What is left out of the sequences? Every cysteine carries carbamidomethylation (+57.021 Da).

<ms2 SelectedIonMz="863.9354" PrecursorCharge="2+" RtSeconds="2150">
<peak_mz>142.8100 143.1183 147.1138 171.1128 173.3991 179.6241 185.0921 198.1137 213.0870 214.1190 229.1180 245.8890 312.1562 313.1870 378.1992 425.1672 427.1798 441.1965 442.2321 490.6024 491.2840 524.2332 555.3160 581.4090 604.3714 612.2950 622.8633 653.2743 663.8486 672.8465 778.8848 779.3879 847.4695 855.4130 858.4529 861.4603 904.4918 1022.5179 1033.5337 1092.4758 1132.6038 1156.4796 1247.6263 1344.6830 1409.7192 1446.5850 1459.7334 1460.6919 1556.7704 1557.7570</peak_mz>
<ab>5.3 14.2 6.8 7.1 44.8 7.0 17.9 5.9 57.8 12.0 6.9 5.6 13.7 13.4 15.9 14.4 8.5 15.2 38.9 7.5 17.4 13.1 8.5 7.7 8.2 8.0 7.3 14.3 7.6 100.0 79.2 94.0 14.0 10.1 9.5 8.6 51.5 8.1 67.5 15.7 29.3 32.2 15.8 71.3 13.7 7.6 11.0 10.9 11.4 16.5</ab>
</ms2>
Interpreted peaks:
143.1183,a2
147.1138,y1
171.1128,b2
185.0921,int(PD-CO)
213.0870,int(PD)
229.1180,int(VE)
312.1562,int(VPD)
378.1992,y4
425.1672,int(PDPD)
441.1965,int(PDVE)
491.2840,y5
524.2332,int(PDPDV)
604.3714,y6
672.8465,y13++
778.8848,y15++
779.3879,y15++ isotope
847.4695,y8
904.4918,y9
1033.5337,y10
1132.6038,y11
1247.6263,y12
1344.6830,y13
1556.7704,y15
Sequences that fit:
- AVPDPDVEGGWILSGSK, 0.99
Mods: none; Formula: C77H119N19O26; Calculated monoisotopic mass: 1725.8574 Da; Error: -0.6 ppm; Bonds covered: 11 of 16; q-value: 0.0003; Organism: Ferrimicrobium acidiphilum; Neutral mass: 1725.856 Da; Order not shown by the fragments: A1-V2, P3-D4, G10-W11, S14-S16

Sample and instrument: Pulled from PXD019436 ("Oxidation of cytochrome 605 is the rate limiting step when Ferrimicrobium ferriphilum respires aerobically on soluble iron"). Source species: Ferrimicrobium acidiphilum DSM 19497. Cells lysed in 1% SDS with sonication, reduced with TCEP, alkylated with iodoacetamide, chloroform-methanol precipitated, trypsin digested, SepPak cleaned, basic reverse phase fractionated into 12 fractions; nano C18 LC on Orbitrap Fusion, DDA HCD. Recorded for this sample: run type: fraction series; strain: DSM 19497; material: cells; fraction: basic reverse phase fraction 09. Proteins were subjected to digestion with trypsin. Spectra from Orbitrap Fusion, fragmentation method HCD.